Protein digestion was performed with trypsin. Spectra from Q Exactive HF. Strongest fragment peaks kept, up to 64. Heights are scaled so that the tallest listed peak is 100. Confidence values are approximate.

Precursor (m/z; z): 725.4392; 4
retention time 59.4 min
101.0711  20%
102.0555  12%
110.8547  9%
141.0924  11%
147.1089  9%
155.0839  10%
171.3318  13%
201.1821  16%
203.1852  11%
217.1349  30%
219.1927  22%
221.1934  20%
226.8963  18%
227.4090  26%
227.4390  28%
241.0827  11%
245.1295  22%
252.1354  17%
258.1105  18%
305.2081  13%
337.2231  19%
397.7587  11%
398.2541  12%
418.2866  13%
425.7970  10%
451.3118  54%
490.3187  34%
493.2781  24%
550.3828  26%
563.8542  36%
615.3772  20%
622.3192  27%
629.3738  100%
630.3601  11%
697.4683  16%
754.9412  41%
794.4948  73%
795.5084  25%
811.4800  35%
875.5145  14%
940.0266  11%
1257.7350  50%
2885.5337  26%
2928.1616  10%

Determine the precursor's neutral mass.
Taking the proton mass 1.00728 off the m/z and then multiplying by 4 gives 2897.728 Da.

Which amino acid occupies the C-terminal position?
Lysine (K)

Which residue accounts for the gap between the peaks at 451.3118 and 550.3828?
The step is 99.0710; valine (V) has residue mass 99.0684 and matches it.

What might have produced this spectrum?
1. (itraq8)-LK(itraq8)EFMPPGLQELIPFVK(itraq8) (prob. 99%)

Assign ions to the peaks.
101.0711 (immonium Q) | 102.0555 (immonium E) | 305.2081 (tag ion) | 397.7587 (y(4)^2) | 418.2866 (b(1)) | 425.7970 (b(2)^2) | 451.3118 (y(1)) | 490.3187 (b(3)^2) | 550.3828 (y(2)) | 563.8542 (b(4)^2) | 622.3192 (internal-PPGLQE) | 629.3738 (b(5)^2) | 697.4683 (y(3)) | 754.9412 (b(8)^2) | 794.4948 (y(4)) | 811.4800 (b(9)^2) | 875.5145 (b(10)^2) | 940.0266 (b(11)^2) | 1257.7350 (b(5))

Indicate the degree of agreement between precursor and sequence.
A theoretical m/z of 725.4378 puts the error at +1.9 ppm.